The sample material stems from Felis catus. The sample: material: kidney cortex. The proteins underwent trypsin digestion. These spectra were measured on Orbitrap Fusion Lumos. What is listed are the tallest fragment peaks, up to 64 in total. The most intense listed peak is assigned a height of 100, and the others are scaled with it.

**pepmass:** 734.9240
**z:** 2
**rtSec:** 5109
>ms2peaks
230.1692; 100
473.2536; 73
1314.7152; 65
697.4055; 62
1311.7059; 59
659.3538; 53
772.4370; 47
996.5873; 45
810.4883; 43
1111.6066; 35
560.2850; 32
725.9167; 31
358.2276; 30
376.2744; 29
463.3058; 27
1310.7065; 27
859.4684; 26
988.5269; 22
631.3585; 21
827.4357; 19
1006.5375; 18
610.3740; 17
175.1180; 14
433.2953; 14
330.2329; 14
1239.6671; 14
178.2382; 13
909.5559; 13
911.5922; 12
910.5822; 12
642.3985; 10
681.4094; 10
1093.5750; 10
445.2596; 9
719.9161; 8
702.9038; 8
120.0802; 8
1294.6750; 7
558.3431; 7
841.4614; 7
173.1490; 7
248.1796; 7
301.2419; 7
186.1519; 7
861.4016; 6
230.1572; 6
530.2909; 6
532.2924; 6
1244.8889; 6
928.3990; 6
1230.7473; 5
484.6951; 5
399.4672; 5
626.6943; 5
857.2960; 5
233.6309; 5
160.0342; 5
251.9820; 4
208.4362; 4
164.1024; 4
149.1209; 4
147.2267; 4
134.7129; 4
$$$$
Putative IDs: {"(tmt)-QDSVISFSK(tmt)": 0.99}
Monoisotopic mass: 1467.8339 Da; Precursor error: -0.3 ppm; Intensity explained: 65%; Cleavages seen: 8 of 8; Source protein: Choline/carnitine acyltransferase domain-containing protein (CRAT, A0ABI7XV32); Location: 187-195; Taxon: Felis catus; Precursor neutral mass: 1467.833 Da
Fragment matches:
Imm-F: 120.0802
cleaved tag: 230.1692
a1: 330.2329
b1: 358.2276
y1: 376.2744
a2: 445.2596
y2: 463.3058
b2: 473.2536
a3: 532.2924
b3: 560.2850
y3: 610.3740
a4: 631.3585
b4: 659.3538
y4: 697.4055
precursor-H2O++: 725.9167
b5: 772.4370
y5: 810.4883
b6-H2O: 841.4614
b6: 859.4684
y6: 909.5559
b7-H2O: 988.5269
y7: 996.5873
b7: 1006.5375
b8: 1093.5750
y8: 1111.6066